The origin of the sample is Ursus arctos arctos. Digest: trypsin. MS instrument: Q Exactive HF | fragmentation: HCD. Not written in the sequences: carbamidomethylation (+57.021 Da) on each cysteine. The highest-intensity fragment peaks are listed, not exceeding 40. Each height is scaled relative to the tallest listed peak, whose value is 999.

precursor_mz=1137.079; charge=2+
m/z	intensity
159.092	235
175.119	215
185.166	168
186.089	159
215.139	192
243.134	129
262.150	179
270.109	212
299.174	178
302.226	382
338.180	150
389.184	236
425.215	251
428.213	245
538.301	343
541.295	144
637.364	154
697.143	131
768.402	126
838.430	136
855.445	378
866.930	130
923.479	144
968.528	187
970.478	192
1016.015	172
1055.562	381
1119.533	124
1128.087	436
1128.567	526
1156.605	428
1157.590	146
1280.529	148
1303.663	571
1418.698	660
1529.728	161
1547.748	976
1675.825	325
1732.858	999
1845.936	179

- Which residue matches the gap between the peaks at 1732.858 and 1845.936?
  The gap amounts to 113.078; the matching residue is leucine or isoleucine (L/I) at residue mass 113.084.

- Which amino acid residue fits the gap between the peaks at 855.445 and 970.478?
  For a gap of 115.033, the match is aspartate (D), with residue mass 115.027.

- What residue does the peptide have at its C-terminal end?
  R (arginine).

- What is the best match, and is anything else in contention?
  ELANLGKEDFTSLSMVLYSR (99%)

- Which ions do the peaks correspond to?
  y1 = 175.119, int(AN) = 186.089, a2 = 215.139, b2 = 243.134, y2 = 262.150, y3 = 425.215, b4 = 428.213, y4 = 538.301, b5 = 541.295, y5 = 637.364, y6 = 768.402, y14++ = 838.430, b8 = 855.445, y15++ = 866.930, y16++ = 923.479, y8 = 968.528, b9 = 970.478, y18++ = 1016.015, y9 = 1055.562, p-H2O++ = 1128.087, p-NH3++ = 1128.567, y10 = 1156.605, y11 = 1303.663, b13 = 1418.698, y13-H2O = 1529.728, y13 = 1547.748, y14 = 1675.825, y15 = 1732.858, y16 = 1845.936

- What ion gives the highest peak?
  m/z 1732.858 is identified as y15, representing the last 15 residues (GKEDFTSLSMVLYSR), charge 1+.